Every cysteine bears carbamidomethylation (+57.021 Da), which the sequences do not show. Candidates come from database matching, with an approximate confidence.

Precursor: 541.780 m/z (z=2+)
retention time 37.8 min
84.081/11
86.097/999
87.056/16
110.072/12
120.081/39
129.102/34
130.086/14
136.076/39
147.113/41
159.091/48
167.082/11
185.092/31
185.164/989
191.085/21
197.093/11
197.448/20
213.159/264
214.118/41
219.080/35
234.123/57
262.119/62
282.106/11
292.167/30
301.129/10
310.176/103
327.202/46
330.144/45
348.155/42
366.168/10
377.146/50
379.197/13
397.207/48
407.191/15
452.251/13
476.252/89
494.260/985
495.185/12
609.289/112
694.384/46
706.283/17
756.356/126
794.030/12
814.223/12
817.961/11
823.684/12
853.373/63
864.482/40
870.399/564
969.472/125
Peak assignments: 147.11 y1 +K, 310.18 y2 +Y, 397.21 y3 +S, 494.26 y4 +P, 609.29 y5 +D, 756.36 y6 +F, 870.40 y7 +N, 969.47 y8 +V, 213.16 b2 +IV, 327.20 b3 +N, 129.10 y1-H2O, 130.09 y1-NH3, 292.17 y2-H2O, 379.20 y3-H2O, 476.25 y4-H2O, 853.37 y7-NH3, 185.16 a2, 167.08 internal PS-H2O, 185.09 internal PS, 214.12 internal VN, 234.12 internal NF-CO, 262.12 internal NF, 330.14 internal PSY-H2O, 348.16 internal PSY, 377.15 internal NFD, 84.08 immonium K-NH3, 86.10 immonium L/I, 87.06 immonium N, 120.08 immonium F, 136.08 immonium Y
Interpretation: IVNFDPSYK
ID confidence: very high
Calculated mass: 1081.5444 Da
Intensity explained: 93%
Bonds covered: 8 of 8
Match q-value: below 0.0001
Protein match: Glycoside hydrolase family 92 protein (SMACR_00804, A0A8S8ZV75)
Protein's organism: Sordaria macrospora
Precursor neutral mass: 1081.545 Da
Order taken from the database: none

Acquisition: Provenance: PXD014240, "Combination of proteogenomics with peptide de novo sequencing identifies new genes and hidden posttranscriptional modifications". Species: Sordaria macrospora. Recorded for this sample: strain: R19027 (wild type); genotype: wild type; genome: PRJNA391581; material: mycelium; time: 7 days; medium: BMM liquid medium; method: trypsin digestion, pH 8. Proteolysis: trypsin.